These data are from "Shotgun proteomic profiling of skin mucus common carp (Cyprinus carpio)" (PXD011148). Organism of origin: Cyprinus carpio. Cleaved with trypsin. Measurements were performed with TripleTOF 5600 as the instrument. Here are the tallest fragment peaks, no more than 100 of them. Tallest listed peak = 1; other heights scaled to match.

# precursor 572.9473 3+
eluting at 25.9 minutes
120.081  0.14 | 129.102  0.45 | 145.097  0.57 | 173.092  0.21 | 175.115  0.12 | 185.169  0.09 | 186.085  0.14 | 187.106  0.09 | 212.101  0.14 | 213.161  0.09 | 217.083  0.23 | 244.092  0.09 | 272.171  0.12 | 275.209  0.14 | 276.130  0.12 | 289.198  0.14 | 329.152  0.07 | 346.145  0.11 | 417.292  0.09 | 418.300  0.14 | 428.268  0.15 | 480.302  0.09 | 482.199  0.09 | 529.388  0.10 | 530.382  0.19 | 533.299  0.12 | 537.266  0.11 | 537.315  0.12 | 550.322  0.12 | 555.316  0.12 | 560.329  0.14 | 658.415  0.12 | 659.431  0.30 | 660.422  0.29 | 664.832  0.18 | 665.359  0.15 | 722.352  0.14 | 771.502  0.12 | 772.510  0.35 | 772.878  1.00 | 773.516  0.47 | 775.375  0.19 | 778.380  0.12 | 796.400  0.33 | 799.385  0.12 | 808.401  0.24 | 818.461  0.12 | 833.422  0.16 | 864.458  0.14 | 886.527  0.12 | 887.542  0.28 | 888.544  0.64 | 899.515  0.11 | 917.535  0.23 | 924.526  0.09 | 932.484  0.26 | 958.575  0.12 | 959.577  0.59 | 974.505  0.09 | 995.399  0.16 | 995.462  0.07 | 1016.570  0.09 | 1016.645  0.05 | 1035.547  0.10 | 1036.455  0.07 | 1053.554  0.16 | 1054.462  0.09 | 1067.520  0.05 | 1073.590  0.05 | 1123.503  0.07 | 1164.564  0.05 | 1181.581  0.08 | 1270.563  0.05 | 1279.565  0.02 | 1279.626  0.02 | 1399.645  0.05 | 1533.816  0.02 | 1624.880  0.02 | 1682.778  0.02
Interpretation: TATDFQEKMDQFKK
P(correct): 99%
PTMs: none | Calculated monoisotopic mass: 1715.8189 Da | Precursor error: +0.7 ppm | Bonds covered: 9 of 13 | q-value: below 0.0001 | Neutral mass: 1715.820 Da
Fragment ions:
immonium F 120.081
y(1)-18 129.102
a(2) 145.097
b(2) 173.092
y(2) 275.209
y(4)-17 533.299
y(10)(2+) 664.832
y(5) 665.359
y(11)(2+) 722.352
y(12)(2+) 772.878
y(6)-18 778.380
y(6) 796.400
y(13)-18(2+) 799.385
y(13)(2+) 808.401
y(8)-18 1035.547
y(8) 1053.554
y(9)-17 1164.564
y(9) 1181.581